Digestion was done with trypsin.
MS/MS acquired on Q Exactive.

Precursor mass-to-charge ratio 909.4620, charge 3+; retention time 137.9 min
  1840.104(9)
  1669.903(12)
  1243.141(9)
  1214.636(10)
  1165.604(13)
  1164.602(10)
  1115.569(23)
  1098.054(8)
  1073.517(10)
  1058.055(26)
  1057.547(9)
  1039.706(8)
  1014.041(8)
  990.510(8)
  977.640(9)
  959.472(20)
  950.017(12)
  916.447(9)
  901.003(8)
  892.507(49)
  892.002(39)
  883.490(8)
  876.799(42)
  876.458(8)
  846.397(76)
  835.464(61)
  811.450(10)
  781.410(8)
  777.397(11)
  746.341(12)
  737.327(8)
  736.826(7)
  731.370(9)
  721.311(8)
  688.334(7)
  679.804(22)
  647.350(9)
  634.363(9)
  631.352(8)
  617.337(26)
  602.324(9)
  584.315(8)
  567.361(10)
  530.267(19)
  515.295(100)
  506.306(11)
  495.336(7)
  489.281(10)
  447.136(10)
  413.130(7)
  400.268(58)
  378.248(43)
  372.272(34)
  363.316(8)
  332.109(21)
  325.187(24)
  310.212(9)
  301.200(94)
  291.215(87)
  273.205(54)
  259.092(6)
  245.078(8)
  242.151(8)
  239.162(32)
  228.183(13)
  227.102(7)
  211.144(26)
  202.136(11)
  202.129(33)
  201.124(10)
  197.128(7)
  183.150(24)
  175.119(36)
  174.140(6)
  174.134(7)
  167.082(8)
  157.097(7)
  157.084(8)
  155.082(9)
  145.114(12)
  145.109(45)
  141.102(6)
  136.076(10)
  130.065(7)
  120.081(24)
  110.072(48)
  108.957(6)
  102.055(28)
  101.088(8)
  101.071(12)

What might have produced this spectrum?
- [+144.1021]-GVVDSEDLPLNIS[+79.9663]REMLQQSK[+144.1021]: 0.99

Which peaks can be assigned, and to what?
101.07 is imm. Q; 102.06 is imm. E; 145.11 is whole tag; 174.13 is a1; 183.15 is int. LP-CO; 202.13 is b1; 211.14 is int. LP; 242.15 is int. LQ; 245.08 is int. ED; 273.21 is a2; 291.22 is y1; 301.20 is b2; 325.19 is int. PLN; 332.11 is int. DSE; 372.27 is a3; 378.25 is y2; 400.27 is b3; 447.14 is int. DSED; 489.28 is y3-NH3; 506.31 is y3; 515.30 is b4; 584.32 is b5-H2O; 602.32 is b5; 617.34 is y4-NH3; 634.36 is y4; 731.37 is b6; 835.46 is y13-H3PO4++; 846.40 is b7; 876.80 is precursor-H3PO4+++; 892.00 is y14-H3PO4++; 892.51 is y14-H3PO4++ isotope; 959.47 is b8; 990.51 is y7-NH3; 1014.04 is y16-H3PO4++; 1057.55 is y17-H3PO4++; 1164.60 is y19-H3PO4++

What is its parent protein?
Heat shock protein HSP 90-alpha (Hsp90aa1, P07901), residues 388 to 408 (shared; other genes: 1).